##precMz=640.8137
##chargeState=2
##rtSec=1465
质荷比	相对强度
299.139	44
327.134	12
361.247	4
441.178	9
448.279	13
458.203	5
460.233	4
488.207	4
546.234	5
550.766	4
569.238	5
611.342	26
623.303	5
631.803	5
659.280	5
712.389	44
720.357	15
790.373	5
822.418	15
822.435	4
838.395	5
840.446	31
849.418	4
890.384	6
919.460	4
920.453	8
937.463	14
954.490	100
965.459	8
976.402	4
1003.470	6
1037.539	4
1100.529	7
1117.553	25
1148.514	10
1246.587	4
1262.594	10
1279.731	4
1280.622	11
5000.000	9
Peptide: YYNQSYTTIK
Conf.: confident, 99%
Precursor error: +3.4 ppm
Intensity explained: 63%
Bond coverage: 5 of 9
From protein: Coatomer subunit zeta (EDS130_LOCUS26068, A0A814XIG4)
Observed mass: 1279.613 Da
Order not fixed by the main ion series: S5-T7, T8-K10
What each peak is:
  954.490 y8
  712.389 y6
  299.139 a2
  840.446 y7
  1117.553 y9
  937.463 y8-NH3
  327.134 b2
  1280.622 parent
  441.178 b3
  1100.529 y9-NH3
  569.238 b4
  631.803 parent-H2O++
  361.247 y3
  822.435 y7-H2O
  550.766 y9-NH3++

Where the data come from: In terms of species, the sample is from Adineta vaga. Digest: trypsin. Which instrument? timsTOF Pro.